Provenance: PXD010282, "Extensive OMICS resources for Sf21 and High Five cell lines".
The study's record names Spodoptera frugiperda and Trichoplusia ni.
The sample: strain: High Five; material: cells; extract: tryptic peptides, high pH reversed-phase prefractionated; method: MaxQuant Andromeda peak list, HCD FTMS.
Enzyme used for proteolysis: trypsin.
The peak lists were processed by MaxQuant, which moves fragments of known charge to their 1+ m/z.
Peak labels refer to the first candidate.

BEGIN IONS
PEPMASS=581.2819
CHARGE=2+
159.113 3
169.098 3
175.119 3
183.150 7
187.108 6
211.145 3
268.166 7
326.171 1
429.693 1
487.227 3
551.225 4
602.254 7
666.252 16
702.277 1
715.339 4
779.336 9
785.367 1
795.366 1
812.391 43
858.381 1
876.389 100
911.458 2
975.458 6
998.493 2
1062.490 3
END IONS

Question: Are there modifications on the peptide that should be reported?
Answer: Yes (oxidation on M7).

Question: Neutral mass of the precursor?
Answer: 1160.549 Da, found by subtracting 1.00728 from the m/z and multiplying the difference by 2.

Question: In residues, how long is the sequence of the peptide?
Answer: Peptide length = 10 residues.

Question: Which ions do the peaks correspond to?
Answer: 876.389 -> y7+ | 812.391 -> y7-CH4SO+ | 666.252 -> y5+ | 779.336 -> y6+ | 183.150 -> internal-PI-CO | 268.166 -> b3-H2O+ | 602.254 -> y5-CH4SO+ | 975.458 -> y8+ | 187.108 -> b2+ | 551.225 -> y4+ | 715.339 -> y6-CH4SO+ | 175.119 -> y1+ | 1062.490 -> y9+ | 169.098 -> b2-H2O+ | 159.113 -> a2+ | 211.145 -> internal-PI | 487.227 -> y4-CH4SO+ | 911.458 -> y8-CH4SO+ | 998.493 -> y9-CH4SO+ | 702.277 -> internal-PIDM[Oxidation]ND | 326.171 -> internal-PID | 429.693 -> y7-H2O++ | 858.381 -> y7-H2O+

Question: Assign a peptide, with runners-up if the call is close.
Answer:
1) VSVPIDM[Oxidation]NDR, confident

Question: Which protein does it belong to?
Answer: T-complex protein 1 subunit gamma (LOC113503333, A0A7E5WJN2, Trichoplusia ni), residues 142 to 151.

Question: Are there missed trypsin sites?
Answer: No missed sites.

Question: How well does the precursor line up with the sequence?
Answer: theoretical_mz=581.2821; error=-0.3 ppm.

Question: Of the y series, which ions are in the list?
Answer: y1, y4, y5, y6, y7, y8 and y9.